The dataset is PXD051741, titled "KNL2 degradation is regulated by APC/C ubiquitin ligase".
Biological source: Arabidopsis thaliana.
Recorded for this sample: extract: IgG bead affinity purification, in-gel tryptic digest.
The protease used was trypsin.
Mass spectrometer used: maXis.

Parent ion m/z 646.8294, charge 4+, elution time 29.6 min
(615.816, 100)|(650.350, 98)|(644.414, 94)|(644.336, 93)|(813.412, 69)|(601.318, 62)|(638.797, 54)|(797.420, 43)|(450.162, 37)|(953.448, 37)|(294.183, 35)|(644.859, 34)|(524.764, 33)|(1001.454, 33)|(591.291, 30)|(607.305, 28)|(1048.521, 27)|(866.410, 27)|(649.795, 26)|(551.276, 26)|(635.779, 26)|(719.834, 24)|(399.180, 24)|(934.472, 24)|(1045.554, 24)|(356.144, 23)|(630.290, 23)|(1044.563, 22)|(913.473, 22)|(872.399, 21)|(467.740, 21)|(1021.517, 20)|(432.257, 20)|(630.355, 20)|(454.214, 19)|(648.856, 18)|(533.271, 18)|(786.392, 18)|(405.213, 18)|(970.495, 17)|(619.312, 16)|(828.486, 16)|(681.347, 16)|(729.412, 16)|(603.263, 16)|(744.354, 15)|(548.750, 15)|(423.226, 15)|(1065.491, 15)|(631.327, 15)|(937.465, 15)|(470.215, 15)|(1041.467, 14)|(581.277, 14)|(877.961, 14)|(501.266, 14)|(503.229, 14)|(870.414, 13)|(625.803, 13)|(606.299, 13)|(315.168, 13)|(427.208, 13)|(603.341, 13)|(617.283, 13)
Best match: VQSEVTDAKPEEVQSEVKPEEVK
Match probability: 0.99
Modified residues: none
Elemental formula: C110H182N28O43
Calculated monoisotopic mass: 2583.2916 Da
Cleavages seen: 11 of 22
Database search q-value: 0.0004
Measured neutral mass: 2583.288 Da
Termini: one end was not made by the enzyme
Explained peaks: 644.336 b6, 813.412 b22+++, 601.318 y5, 356.144 int PEE, 1044.563 y9, 913.473 y16++, 1021.517 y18++, 786.392 y21+++, 828.486 y7, 681.347 y18+++, 729.412 y6, 877.961 y15++, 870.414 b16-NH3++, 315.168 b3